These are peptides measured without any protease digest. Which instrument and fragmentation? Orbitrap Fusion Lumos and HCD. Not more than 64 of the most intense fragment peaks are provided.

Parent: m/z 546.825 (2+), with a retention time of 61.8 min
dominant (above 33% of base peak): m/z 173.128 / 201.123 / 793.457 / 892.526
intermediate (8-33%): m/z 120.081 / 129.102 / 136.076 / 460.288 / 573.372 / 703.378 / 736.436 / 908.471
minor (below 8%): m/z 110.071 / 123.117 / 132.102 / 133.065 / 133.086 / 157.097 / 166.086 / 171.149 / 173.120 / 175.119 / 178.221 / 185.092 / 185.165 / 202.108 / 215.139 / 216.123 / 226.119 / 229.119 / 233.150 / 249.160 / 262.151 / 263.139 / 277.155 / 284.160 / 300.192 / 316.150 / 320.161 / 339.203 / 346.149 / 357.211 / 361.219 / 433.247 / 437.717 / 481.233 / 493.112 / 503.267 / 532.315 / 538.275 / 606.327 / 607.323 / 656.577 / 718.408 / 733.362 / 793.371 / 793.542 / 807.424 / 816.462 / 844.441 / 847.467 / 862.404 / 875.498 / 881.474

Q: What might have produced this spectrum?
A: TVVGYLVVSR
Chance of being right: 99%

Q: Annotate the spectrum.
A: 175.12 -> y1 | 262.15 -> y2 | 361.22 -> y3 | 460.29 -> y4 | 573.37 -> y5 | 736.44 -> y6 | 793.46 -> y7 | 892.53 -> y8 | 201.12 -> b2 | 300.19 -> b3 | 357.21 -> b4 | 875.50 -> y8-NH3 | 339.20 -> b4-H2O | 173.13 -> a2 | 129.10 -> int VG-CO | 157.10 -> int VG | 249.16 -> int YL-CO | 277.16 -> int YL | 320.16 -> int VGY | 433.25 -> int VGYL | 136.08 -> immonium Y

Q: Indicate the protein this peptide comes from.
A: ATP-binding cassette sub-family D member 3 (ABCD3, P28288), residues 326 to 335.

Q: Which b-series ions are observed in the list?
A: b2, b3 and b4.

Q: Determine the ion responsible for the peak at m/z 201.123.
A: m/z 201.123 is b2: the first 2 residues (TV), charge 1+.